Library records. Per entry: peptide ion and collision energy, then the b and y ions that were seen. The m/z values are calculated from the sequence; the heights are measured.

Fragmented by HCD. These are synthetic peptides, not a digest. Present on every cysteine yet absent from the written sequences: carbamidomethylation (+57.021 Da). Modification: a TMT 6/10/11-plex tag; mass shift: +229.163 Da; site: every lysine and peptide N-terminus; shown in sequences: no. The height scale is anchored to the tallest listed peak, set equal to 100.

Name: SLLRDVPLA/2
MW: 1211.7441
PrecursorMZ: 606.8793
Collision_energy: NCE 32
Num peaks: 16
203.139 4 y2
300.192 45 y3
317.202 7 b1
350.239 8 b4++
407.753 100 b5++
430.286 4 b2
448.782 4 y8++
457.287 30 b6++
505.813 26 b7++
543.370 5 b3
562.355 47 b8++
670.388 1 y6
783.472 2 y7
814.498 5 b5
896.556 19 y8
913.567 4 b6

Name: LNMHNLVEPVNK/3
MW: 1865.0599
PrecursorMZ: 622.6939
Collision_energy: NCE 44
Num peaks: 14
343.254 10 b1
363.202 42 b4++
376.276 18 y1
420.223 78 b5++
457.297 61 b2
476.765 6 b6++
490.319 36 y2
588.338 100 b3
686.440 32 y4
725.397 16 b4
815.482 6 y5
839.440 9 b5
914.551 3 y6
952.524 3 b6

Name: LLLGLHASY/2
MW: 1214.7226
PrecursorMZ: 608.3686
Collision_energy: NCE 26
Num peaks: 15
182.081 5 y1
269.113 2 y2
340.150 3 y3
343.254 3 b1
438.797 100 b6++
456.338 4 b2
474.316 91 b7++
477.209 12 y4
517.832 66 b8++
569.422 5 b3
626.444 16 b4
647.315 2 y6
739.528 76 b5
873.483 1 y8
876.587 10 b6

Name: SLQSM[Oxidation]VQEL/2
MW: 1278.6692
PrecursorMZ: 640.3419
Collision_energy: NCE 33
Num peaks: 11
132.102 16 y1
261.145 6 y2
317.202 2 b1
389.203 6 y3
430.286 10 b2
558.345 44 b3
645.377 32 b4
792.412 100 b5
891.481 56 b6
1019.539 21 b7
1148.582 2 b8

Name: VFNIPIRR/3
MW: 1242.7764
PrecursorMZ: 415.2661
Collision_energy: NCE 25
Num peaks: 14
175.119 26 y1
271.182 41 y4++
327.724 4 y5++
329.239 11 b1
331.220 2 y2
444.304 5 y3
458.280 7 y7++
476.307 23 b2
535.340 18 b7++
541.357 55 y4
590.350 100 b3
703.434 18 b4
913.571 2 b6
915.552 1 y7

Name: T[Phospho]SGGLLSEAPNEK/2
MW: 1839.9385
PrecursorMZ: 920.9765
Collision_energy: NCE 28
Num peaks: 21
376.276 51 y1
411.184 56 b1
498.216 7 b2
505.318 13 y2
555.238 9 b3
612.259 9 b4
619.361 6 y3
716.414 100 y4
725.343 20 b5
787.451 52 y5
838.427 22 b6
916.494 16 y6
925.459 3 b7
1003.526 35 y7
1054.502 10 b8
1116.610 17 y8
1125.539 16 b9
1229.694 4 y9
1286.715 4 y10
1343.737 8 y11
1430.769 17 y12

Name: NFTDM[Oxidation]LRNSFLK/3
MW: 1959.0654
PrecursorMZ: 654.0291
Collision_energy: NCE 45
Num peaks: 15
344.213 59 b1
376.276 77 y1
489.360 45 y2
491.282 29 b2
497.306 3 y6++
553.848 9 y7++
592.329 19 b3
619.313 4 b8++
636.428 20 y3
707.356 100 b4
723.460 18 y4
837.503 21 y5
854.392 4 b5
993.604 2 y6
1584.804 10 b11

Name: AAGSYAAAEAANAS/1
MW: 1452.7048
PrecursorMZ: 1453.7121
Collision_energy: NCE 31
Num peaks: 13
301.207 21 b1
372.244 21 b2
429.266 16 b3
516.298 34 b4
679.361 56 b5
750.398 94 b6
821.435 99 b7
892.473 75 b8
1021.515 100 b9
1092.552 66 b10
1163.589 44 b11
1277.632 30 b12
1348.669 17 b13

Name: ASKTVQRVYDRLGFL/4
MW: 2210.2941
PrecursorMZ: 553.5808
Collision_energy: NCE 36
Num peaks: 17
132.102 38 y1
279.170 24 y2
301.207 9 b1
373.252 21 b3++
410.596 56 b7+++
423.776 47 b4++
473.310 88 b5++
497.973 9 b9+++
536.315 100 b10+++
537.340 35 b6++
605.377 50 y5
637.705 15 y14+++
720.404 15 y6
733.909 6 y12++
803.969 6 b10++
883.467 38 y7
982.536 24 y8

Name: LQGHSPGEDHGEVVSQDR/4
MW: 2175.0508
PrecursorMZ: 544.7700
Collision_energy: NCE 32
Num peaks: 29
175.119 17 y1
333.200 62 b4++
376.716 70 b5++
418.204 6 y3
429.881 12 b10+++
448.888 17 b11+++
471.313 8 b2
475.552 9 y13+++
491.902 44 b12+++
505.237 43 y4
513.752 20 y9++
518.275 3 b8++
524.925 14 b13+++
528.334 30 b3
571.265 9 y10++
575.788 27 b9++
604.305 41 y5
644.318 5 b10++
664.297 13 y12++
665.393 9 b4
703.373 24 y6
712.824 100 y13++
737.350 9 b12++
752.425 10 b5
756.340 36 y14++
786.884 6 b13++
832.416 10 y7
889.437 26 y8
1026.496 3 y9

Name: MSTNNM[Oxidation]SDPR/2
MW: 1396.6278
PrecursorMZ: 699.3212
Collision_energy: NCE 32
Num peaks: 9
175.119 3 y1
272.172 100 y2
361.211 2 b1
448.243 1 b2
549.290 1 b3
663.333 1 b4
777.376 2 b5
1037.432 1 y9
1126.471 45 b8